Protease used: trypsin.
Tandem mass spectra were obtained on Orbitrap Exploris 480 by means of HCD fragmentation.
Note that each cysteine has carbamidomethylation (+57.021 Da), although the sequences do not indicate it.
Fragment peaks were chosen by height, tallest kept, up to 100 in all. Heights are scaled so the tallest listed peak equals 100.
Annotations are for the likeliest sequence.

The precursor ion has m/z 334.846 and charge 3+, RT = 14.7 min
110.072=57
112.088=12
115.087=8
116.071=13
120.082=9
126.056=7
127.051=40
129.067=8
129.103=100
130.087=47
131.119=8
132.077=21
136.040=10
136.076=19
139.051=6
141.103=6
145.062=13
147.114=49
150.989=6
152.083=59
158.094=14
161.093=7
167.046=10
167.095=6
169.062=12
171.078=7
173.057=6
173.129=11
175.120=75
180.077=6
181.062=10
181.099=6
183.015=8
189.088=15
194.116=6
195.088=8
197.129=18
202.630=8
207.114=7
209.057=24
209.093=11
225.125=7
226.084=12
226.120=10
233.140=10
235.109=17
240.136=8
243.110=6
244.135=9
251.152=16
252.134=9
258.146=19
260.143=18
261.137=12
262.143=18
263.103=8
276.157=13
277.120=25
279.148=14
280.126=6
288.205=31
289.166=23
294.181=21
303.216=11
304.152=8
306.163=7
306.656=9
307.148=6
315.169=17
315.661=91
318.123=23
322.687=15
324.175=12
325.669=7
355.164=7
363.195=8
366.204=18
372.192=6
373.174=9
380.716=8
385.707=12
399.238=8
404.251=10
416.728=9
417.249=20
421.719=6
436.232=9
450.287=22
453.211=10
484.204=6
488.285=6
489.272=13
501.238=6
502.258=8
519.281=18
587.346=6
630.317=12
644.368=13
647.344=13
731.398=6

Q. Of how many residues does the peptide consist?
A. Peptide length = 8 residues.

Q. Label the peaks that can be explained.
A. y(1) = 147.114, y(2) = 276.157, y(3) = 404.251, y(3)++ = 202.630, y(4) = 519.281, y(4)++ = 260.143, y(5) = 647.344, y(5)++ = 324.175, y(6)++ = 380.716, b(2) = 243.110, y(1)-H2O = 129.103, y(1)-NH3 = 130.087, y(2)-H2O = 258.146, y(3)-NH3++ = 194.116, y(4)-NH3 = 502.258, y(5)-NH3 = 630.317, y(5)-H2O++ = 315.169, y(5)-NH3++ = 315.661, y(7)-NH3++ = 436.232, b(2)-NH3 = 226.084, internal DKE-H2O = 355.164, internal QDK = 372.192, internal DKE = 373.174

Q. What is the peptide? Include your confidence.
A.
  NQLQDKEK - 99%
Likely interfering peptide: GDTSGHFKR [z=3] - b(2) = 173.057, y(1) = 175.120, y(2) = 303.216, y(3) = 450.287, y(4) = 587.346, y(5) = 644.368, y(6) = 731.398